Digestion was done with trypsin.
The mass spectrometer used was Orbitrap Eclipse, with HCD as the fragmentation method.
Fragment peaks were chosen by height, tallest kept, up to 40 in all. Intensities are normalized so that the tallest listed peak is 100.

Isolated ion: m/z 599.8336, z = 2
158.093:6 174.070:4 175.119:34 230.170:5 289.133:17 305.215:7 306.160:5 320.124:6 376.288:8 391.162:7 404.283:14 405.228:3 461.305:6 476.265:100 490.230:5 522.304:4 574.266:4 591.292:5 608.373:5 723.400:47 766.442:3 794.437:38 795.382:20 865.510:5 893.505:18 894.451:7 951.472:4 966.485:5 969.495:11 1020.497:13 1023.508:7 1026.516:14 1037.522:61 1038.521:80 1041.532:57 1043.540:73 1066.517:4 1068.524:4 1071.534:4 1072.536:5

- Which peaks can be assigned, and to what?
  158.093 → y1-NH3
175.119 → y1
289.133 → y2-NH3
305.215 → cleaved tag
306.160 → y2
320.124 → int(GFD)
376.288 → a1
391.162 → int(GFDA)
404.283 → b1
405.228 → y3
461.305 → b2
476.265 → y4
574.266 → y5-NH3
591.292 → y5
608.373 → b3
723.400 → b4
766.442 → a5
794.437 → b5
795.382 → y7
865.510 → a6
893.505 → b6

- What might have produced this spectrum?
  [TMTpro]-VGFDAVMR
ID confidence: 0.99
Close rivals: n/a

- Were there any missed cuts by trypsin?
  Zero.